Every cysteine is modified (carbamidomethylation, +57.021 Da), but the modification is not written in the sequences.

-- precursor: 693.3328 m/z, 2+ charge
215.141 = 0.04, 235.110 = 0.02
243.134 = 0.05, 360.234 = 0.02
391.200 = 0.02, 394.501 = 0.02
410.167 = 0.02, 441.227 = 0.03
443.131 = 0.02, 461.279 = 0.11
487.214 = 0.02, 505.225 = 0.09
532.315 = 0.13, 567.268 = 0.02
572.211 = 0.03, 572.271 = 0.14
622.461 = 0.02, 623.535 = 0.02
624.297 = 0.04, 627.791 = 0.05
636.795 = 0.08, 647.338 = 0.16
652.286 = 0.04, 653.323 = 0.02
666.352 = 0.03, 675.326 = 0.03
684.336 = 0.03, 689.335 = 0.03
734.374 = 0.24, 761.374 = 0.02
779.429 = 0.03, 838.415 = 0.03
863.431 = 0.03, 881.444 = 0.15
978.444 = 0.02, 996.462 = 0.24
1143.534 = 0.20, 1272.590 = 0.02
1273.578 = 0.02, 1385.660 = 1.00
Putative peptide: LEFDFSDATGKR
How sure: very strong
Formula: C61H92N16O21
Calculated mass: 1384.6623 Da
Mass error: -8.1 ppm
Share of listed intensity explained: 89%
Bond coverage: 9 of 11
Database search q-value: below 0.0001
Protein's organism: Bos taurus
Observed mass: 1384.651 Da
Residues whose order the peaks leave open: G10-R12
Ions assigned: 360.234 y3 | 461.279 y4 | 532.315 y5 | 647.338 y6 | 734.374 y7 | 881.444 y8 | 441.227 y8(2+) | 996.462 y9 | 1143.534 y10 | 572.271 y10(2+) | 1272.590 y11 | 636.795 y11(2+) | 243.134 b2 | 505.225 b4 | 652.286 b5 | 863.431 y8-H2O | 978.444 y9-H2O | 627.791 y11-H2O(2+) | 487.214 b4-H2O | 215.141 a2 | 624.297 a5 | 684.336 prec-H2O(2+) | 1385.660 prec | 410.167 int(FDF)

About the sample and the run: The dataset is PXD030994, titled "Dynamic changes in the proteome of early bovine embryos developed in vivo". Species sampled: Bos taurus. Sample conditions: strain: Holstein (donor dams); material: pooled embryos; setting: developed in vivo; time: 8-12 cell stage. Proteins were subjected to digestion with trypsin. MS/MS acquired on timsTOF Pro.